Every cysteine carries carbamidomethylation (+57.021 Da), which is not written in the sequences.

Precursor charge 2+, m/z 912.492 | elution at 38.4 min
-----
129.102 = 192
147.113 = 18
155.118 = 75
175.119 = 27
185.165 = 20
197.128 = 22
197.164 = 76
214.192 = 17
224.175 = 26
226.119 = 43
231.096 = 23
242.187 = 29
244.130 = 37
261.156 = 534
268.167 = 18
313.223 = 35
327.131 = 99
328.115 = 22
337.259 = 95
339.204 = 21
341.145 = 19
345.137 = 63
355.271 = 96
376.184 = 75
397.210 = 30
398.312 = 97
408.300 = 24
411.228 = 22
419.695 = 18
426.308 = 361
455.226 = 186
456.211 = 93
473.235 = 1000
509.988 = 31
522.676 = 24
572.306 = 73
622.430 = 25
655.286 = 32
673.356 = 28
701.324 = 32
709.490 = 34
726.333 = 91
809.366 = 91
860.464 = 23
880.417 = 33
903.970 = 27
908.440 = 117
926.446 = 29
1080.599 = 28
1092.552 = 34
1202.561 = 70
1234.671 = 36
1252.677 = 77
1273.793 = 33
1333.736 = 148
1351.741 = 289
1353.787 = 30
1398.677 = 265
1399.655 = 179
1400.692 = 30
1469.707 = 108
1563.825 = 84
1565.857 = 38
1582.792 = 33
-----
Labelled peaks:
m/z 129.10: y1-18
m/z 147.11: y1
m/z 197.13: internal-PV
m/z 214.19: a2
m/z 224.18: b2-18
m/z 242.19: b2
m/z 244.13: y2-17
m/z 261.16: y2
m/z 268.17: internal-APV
m/z 327.13: internal-PN(deam)N
m/z 337.26: b3-18
m/z 339.20: internal-APVA
m/z 355.27: b3
m/z 376.18: y3
m/z 397.21: internal-PVAE
m/z 398.31: a4
m/z 408.30: b4-18
m/z 426.31: b4
m/z 455.23: y4-18
m/z 456.21: y4-17
m/z 473.24: y4
m/z 572.31: y5
m/z 622.43: b6
m/z 673.36: y6
m/z 903.97: precursor-17(2+)
m/z 1080.60: b10
m/z 1202.56: y11
m/z 1234.67: b12-18
m/z 1252.68: b12
m/z 1333.74: b13-18
m/z 1351.74: b13
m/z 1398.68: y13
m/z 1469.71: y14
m/z 1563.83: b15
m/z 1582.79: y15
Best hit: KLIAPVAEEEATVPN(deam)NK 0.99
Elemental formula: C80H134N20O28 | Calculated monoisotopic mass: 1822.9676 Da | Backbone bonds with an ion: 11 of 16 | Protein match: L-lactate dehydrogenase B chain (LDHB, P07195) | Protein positions: 7-23 | Species: Homo sapiens

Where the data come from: Taxon: Homo sapiens. Method used for fragmentation: HCD.